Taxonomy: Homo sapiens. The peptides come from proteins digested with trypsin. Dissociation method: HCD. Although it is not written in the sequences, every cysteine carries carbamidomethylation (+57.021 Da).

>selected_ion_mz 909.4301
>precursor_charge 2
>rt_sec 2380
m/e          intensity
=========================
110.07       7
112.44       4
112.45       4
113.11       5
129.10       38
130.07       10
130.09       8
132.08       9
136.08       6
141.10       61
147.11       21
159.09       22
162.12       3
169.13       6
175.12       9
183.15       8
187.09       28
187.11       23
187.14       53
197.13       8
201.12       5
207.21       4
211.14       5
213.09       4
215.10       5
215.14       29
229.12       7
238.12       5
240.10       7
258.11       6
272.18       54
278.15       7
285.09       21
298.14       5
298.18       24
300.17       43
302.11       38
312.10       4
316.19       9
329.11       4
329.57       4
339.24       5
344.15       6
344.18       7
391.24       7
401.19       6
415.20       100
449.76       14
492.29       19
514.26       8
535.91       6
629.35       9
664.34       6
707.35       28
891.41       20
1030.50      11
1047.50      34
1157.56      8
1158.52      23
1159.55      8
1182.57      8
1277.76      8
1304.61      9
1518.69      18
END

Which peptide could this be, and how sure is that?
LWDVEQ[Deamidated]GVCTHTLMK, very strong

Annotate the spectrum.
110.07	imm(H)
129.10	y1-H2O
130.09	y1-NH3
147.11	y1
159.09	imm(W)
272.18	a2
278.15	y2
300.17	b2
344.15	int. DVE
391.24	y3
415.20	b3
492.29	y4
514.26	b4
629.35	y5
1157.56	y10-H2O
1158.52	y10-NH3
1304.61	y11
1518.69	y13

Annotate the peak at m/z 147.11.
That's y1 at m/z 147.11, in other words the last residue (K), charge 1+.